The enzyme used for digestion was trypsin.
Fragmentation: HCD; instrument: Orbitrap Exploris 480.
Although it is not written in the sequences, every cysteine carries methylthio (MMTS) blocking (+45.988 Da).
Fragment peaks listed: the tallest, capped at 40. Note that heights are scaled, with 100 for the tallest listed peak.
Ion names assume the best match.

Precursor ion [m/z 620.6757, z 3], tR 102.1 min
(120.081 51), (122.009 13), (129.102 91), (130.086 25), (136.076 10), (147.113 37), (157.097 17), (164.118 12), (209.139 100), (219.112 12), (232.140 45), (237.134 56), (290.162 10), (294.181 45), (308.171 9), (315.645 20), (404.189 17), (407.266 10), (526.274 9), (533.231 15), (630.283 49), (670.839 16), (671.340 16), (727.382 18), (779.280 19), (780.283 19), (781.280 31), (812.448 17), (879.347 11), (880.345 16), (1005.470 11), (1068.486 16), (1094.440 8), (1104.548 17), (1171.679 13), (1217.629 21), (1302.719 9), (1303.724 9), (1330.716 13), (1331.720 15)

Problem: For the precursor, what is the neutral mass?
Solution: 1859.005 Da = 3 × (m/z − 1.00728).

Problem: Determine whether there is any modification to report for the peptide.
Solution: None.

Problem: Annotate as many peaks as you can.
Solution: imm(F) 120.081, y1-18 129.102, y1-17 130.086, imm(Y) 136.076, y1 147.113, a2 209.139, internal-AF 219.112, b2 237.134, b3-18 290.162, y2 294.181, b3 308.171, y3 407.266, b5 526.274, b12^2 670.839, b12^2 isotope 671.340, b13^2 727.382, y14^2 812.448, y10 1171.679

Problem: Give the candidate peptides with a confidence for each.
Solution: HVAFAYPSRPDVIIFK (almost certain, 99%)
Likely also present: GVSGSCNIDVVCPEGDGR, 3+, precursor 619.25. Ions: b2 157.097, y2 232.140, y4 404.189, y5 533.231, y6 630.283, y7 779.280